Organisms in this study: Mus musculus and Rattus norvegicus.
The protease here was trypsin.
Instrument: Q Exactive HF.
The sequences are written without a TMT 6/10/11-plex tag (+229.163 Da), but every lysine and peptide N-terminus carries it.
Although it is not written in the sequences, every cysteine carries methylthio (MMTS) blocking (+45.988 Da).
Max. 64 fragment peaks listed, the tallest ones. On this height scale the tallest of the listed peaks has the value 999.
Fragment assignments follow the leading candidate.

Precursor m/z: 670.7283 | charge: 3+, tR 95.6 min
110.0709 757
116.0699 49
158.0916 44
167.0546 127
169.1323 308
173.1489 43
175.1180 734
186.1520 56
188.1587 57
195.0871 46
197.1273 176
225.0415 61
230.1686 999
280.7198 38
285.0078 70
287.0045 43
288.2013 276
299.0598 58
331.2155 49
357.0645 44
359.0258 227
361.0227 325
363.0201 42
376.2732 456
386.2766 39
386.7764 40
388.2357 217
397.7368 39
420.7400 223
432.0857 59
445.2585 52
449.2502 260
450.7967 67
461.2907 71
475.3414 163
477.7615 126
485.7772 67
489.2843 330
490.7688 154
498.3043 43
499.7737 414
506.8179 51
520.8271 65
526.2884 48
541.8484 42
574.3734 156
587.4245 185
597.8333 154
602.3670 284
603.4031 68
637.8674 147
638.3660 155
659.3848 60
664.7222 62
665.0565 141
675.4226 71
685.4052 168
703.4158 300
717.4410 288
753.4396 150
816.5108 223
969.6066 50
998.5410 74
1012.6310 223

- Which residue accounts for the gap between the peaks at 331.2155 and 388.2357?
  That is a gap of 57.0202, so it matches glycine (G) (residue mass 57.0215).

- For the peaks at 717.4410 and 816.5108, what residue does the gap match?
  The observed gap, 99.0698, agrees with the residue mass of valine (V), 99.0684.

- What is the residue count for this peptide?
  Length: 15 residues.

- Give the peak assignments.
  376.2732: y1 +K
475.3414: y2 +V
603.4031: y3 +Q
717.4410: y4 +N
816.5108: y5 +V
1012.6310: y7 +PV
506.8179: y7^2
331.2155: b1 +T
388.2357: b2 +G
489.2843: b3 +T
602.3670: b4 +I
703.4158: b5 +T
420.7400: b6^2 +H
449.2502: b7^2 +G
998.5410: b8 +T
499.7737: b8^2
597.8333: b10^2 +PV
498.3043: y7-17^2
685.4052: b5-18
490.7688: b8-18^2
638.3660: b11-18^2
461.2907: a3
574.3734: a4
675.4226: a5
664.7222: precursor-18^3
665.0565: precursor-17^3
169.1323: int(PV-28)
195.0871: int(HG)
197.1273: int(PV)
110.0709: immonium H
230.1686: whole tag

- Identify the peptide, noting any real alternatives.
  {"TGTITHGTPVVNQVK": "99%"}

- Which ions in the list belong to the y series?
  y1, y2, y3, y4, y5 and y7.

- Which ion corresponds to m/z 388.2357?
  Peak at m/z 388.2357, assigned b2: the first 2 residues (TG), charge 1+.